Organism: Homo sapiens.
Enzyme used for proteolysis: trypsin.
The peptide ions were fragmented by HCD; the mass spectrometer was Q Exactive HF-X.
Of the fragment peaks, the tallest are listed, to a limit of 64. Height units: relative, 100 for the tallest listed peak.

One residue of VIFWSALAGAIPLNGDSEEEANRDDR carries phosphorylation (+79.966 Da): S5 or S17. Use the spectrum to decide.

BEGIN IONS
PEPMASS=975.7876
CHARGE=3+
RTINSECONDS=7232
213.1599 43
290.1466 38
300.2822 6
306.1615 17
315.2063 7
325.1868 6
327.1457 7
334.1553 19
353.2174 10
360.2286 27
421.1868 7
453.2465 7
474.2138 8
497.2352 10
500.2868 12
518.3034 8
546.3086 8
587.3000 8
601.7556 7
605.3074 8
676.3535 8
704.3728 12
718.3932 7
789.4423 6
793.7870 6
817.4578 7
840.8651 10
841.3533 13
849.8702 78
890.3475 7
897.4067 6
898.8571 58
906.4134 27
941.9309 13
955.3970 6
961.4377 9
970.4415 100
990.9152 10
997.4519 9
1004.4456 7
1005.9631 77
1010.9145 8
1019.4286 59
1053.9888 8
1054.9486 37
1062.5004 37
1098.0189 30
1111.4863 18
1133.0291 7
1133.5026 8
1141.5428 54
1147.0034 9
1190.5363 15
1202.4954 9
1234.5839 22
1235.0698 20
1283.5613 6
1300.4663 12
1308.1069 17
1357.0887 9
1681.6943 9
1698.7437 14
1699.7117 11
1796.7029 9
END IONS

The modification is located at S17, i.e. VIFWSALAGAIPLNGDS[Phospho]EEEANRDDR. y15^2 at 898.8571, y18^2 at 1019.4286 and y19^2 at 1054.9486: consistent with S17, not with S5.

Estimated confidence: 99%
Fragment assignments: b2 (213.16), y2 (290.15), internal FW-28 (306.16), internal PLN (325.19), internal FW (334.16), b3 (360.23), internal FWS (421.19), internal PLNGD (497.24), b4 (546.31), y10-98^2 (601.76), b6 (704.37), y13^2 (793.79), b7 (817.46), y15-98^2 (849.87), y15-17^2 (890.35), y15^2 (898.86), y16-98^2 (906.41), y17-98^2 (941.93), y16^2 (955.40), y18-98^2 (970.44), y17^2 (990.92), y8 (1004.45), y19-98^2 (1005.96), y18-17^2 (1010.91), y18^2 (1019.43), y19^2 (1054.95), y20-98^2 (1062.50), y21-98^2 (1098.02), y20^2 (1111.49), y22-98^2 (1141.54), y21^2 (1147.00), y22^2 (1190.54), y10-98 (1202.50), y23-98^2 (1234.58), y23^2 (1283.56), y10 (1300.47), y24-98^2 (1308.11), y24^2 (1357.09), y15-98 (1698.74), y15 (1796.70)